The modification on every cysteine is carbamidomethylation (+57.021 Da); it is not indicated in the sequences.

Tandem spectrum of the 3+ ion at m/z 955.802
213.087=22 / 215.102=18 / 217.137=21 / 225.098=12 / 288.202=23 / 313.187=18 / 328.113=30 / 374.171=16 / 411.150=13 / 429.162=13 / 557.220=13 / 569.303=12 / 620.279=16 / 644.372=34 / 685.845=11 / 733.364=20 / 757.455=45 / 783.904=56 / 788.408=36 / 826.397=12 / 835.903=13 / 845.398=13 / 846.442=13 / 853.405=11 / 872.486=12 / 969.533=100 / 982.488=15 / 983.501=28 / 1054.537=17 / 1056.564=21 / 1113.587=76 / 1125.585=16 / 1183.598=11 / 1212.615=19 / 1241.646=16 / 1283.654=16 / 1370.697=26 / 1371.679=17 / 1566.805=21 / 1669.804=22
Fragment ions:
| m/z | ion |
|---|---|
| 288.202 | y_2 |
| 644.372 | y_6 |
| 757.455 | y_7 |
| 872.486 | y_8 |
| 969.533 | y_9 |
| 1056.564 | y_10 |
| 1113.587 | y_11 |
| 1241.646 | y_12 |
| 1669.804 | y_16 |
| 313.187 | b_3 |
| 569.303 | b_6 |
| 826.397 | y_16-H2O^2 |
| 213.087 | int PD |
| 328.113 | int PDD |
| 429.162 | int PDDT |
| 557.220 | int PDDTQ |
Rank 1: ALQAGQLENQAAPDDTQGSPDLGAVELR isolated at M+1 (confidence 65%); else ALQAGQLEN(deam)QAAPDDTQGSPDLGAVELR (confidence 15%); else ALQAGQLENQ(deam)AAPDDTQGSPDLGAVELR (confidence 10%)
Taxon: Homo sapiens | Neutral mass: 2864.384 Da (M+1 peak)

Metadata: Material from Homo sapiens was analysed. The enzyme used for digestion was trypsin. Ions fragmented via HCD.